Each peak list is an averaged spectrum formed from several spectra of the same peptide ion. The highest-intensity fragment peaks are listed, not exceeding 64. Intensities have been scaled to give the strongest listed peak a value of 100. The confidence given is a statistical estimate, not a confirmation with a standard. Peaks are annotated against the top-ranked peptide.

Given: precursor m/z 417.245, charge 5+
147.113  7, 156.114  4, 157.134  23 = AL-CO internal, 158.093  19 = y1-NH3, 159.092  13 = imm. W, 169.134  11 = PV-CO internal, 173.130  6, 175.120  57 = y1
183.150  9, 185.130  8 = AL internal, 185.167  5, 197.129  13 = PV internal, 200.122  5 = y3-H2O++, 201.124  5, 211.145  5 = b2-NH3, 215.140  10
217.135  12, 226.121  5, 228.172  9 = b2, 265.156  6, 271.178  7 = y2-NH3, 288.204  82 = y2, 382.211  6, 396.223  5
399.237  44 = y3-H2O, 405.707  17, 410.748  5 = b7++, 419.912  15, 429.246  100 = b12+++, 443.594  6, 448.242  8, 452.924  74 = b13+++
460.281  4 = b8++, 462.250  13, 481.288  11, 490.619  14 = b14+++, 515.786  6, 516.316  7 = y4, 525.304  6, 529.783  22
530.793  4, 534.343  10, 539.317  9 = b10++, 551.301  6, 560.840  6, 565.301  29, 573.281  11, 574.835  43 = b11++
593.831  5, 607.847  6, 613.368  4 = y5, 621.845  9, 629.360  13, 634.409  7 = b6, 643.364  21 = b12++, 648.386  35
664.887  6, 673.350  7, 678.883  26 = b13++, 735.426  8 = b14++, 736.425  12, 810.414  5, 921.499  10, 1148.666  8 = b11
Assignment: VKGVIHWVSAAHALPVEIR
Probability: 99%
Other candidates: none
Modified residues: none
Elemental formula: C97H156N28O23
Explained intensity: 64%
Organism: Escherichia coli

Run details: Sample source (organism): Escherichia coli. These are HCD spectra.